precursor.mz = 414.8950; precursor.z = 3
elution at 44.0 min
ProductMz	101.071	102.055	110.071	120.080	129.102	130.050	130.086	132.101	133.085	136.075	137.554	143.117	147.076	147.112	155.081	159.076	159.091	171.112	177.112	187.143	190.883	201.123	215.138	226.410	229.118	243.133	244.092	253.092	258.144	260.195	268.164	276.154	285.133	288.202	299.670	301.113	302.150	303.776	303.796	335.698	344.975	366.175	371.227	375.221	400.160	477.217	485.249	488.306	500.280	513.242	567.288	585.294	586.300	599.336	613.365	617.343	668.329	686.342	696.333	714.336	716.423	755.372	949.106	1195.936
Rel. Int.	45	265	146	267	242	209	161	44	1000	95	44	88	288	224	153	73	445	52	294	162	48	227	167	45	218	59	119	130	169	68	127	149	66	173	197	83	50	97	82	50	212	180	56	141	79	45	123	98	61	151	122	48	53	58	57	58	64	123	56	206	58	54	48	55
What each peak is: Imm-E (102.055) | Imm-H (110.071) | Imm-F (120.080) | y1-H2O (129.102) | y1-NH3 (130.086) | y1 (147.112) | a2 (201.123) | b2 (229.118) | y2-H2O (258.144) | y2 (276.154) | b3 (366.175) | y3 (375.221) | internal DHF (400.160) | a4 (485.249) | y4 (488.306) | b4 (513.242) | y5-H2O (599.336) | y5 (617.343) | b6 (755.372)
Plausible peptides:
* LDHFIELVEK, 99%
Theoretical neutral mass: 1241.6656 Da; Error: -1.9 ppm; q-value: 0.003; Observed mass: 1241.663 Da; Termini: one end was not made by the enzyme; Order taken from the database: L1-D2

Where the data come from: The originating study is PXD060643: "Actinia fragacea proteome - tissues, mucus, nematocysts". In terms of species, the sample is from Actinia fragacea. Sample details: extract: SDT buffer protein extract, trypsin digest. Protease: trypsin. Fragmentation by HCD; spectra measured on Q Exactive HF.